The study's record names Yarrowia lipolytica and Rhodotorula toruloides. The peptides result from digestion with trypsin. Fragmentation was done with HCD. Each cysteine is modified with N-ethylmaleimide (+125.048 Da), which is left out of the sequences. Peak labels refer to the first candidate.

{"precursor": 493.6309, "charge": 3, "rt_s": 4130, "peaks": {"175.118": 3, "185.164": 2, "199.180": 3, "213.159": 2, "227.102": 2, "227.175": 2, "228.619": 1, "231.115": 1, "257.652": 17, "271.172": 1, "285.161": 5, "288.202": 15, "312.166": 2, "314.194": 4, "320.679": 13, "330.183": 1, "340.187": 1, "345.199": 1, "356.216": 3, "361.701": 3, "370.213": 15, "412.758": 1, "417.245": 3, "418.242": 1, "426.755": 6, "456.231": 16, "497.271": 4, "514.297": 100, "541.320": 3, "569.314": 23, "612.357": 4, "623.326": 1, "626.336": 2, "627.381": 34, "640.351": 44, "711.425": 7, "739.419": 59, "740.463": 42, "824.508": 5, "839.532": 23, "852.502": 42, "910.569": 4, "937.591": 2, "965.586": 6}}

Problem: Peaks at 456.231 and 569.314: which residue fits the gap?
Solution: Observed difference: 113.083. Matching residue: leucine or isoleucine (L/I). Residue mass: 113.084.

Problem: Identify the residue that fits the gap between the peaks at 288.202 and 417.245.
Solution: Between the peaks lies a gap of 129.043, matching glutamate (E), for which the residue mass is 129.043.

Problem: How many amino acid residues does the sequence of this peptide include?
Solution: 13 amino acid residues.

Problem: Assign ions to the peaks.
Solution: 175.118 = y1; 185.164 = int VL-CO; 199.180 = int LL-CO; 213.159 = int VL; 227.102 = int PE; 227.175 = int LL; 228.619 = b4(2+); 257.652 = y4(2+); 285.161 = b5(2+); 288.202 = y2; 312.166 = b6-NH3(2+); 314.194 = y5(2+); 320.679 = b6(2+); 340.187 = int LPE; 361.701 = b7-NH3(2+); 370.213 = b7(2+); 417.245 = y3; 418.242 = b8-NH3(2+); 426.755 = b8(2+); 456.231 = b4; 497.271 = y4-NH3; 514.297 = y4; 541.320 = a5; 569.314 = b5; 612.357 = a6; 623.326 = b6-NH3; 627.381 = y5; 640.351 = b6; 711.425 = a7; 739.419 = b7; 740.463 = y6; 824.508 = a8; 839.532 = y7; 852.502 = b8; 910.569 = y8; 937.591 = a9; 965.586 = b9

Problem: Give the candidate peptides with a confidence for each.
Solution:
1. RNGQLAVLLPELR | 0.99

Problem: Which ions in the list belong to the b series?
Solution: b4, b5, b6, b7, b8 and b9.

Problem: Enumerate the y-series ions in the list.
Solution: y1, y2, y3, y4, y5, y6, y7 and y8.

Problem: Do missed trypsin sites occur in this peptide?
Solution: Yes: after R1 (1 in all).

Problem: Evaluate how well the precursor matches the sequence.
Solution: Taking 493.6316 as the calculated m/z, the error equals -1.4 ppm.